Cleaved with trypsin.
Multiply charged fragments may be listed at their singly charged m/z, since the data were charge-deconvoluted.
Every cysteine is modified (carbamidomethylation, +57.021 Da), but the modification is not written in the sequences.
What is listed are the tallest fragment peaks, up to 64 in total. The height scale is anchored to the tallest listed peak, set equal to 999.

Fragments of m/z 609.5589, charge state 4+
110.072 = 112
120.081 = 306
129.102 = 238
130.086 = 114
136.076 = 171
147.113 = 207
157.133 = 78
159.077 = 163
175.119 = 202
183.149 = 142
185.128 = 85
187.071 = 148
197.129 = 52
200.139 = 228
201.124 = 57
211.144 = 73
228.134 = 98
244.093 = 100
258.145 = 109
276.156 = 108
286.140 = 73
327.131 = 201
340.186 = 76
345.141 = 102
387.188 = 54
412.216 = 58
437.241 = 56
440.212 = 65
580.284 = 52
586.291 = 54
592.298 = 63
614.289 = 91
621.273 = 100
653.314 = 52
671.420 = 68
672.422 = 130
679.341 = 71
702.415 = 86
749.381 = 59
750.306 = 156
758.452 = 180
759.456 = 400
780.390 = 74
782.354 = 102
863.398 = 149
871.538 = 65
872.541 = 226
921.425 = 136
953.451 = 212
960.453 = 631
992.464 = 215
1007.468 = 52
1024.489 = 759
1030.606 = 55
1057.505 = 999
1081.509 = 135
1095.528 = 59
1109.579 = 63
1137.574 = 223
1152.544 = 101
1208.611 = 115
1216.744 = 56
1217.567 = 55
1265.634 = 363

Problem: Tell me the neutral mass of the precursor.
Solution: Neutral mass = 4 × (m/z − 1.00728) = 2434.206 Da.

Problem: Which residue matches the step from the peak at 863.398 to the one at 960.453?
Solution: That is a gap of 97.055, so it matches proline (P) (residue mass 97.053).

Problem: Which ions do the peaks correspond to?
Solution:
y1 +K: 147.113
y2 +E: 276.156
y5 +SEE: 621.273
y7 +IE: 863.398
y8 +P: 960.453
y9 +P: 1057.505
b2 +KA: 200.139
b5 +ENH: 580.284
b8 +LME: 953.451
b9 +A: 1024.489
b10 +L: 1137.574
b11 +A: 1208.611
b12 +G: 1265.634
y1-H2O: 129.102
y1-NH3: 130.086
y2-H2O: 258.145
y3-H2O: 387.188
b9-NH3: 1007.468
a10: 1109.579
internal-AL-CO: 157.133
internal-IP-CO: 183.149
internal-AL: 185.128
internal-IP: 211.144
internal-EN: 244.093
internal-PIE: 340.186
internal-PPIE: 437.241
internal-PPIESE: 653.314
immonium H: 110.072

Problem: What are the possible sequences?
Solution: KAENHLMEALAGIPPIESEEEK
Certainty: 0.99

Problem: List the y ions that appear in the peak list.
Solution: y1, y2, y5, y7, y8 and y9.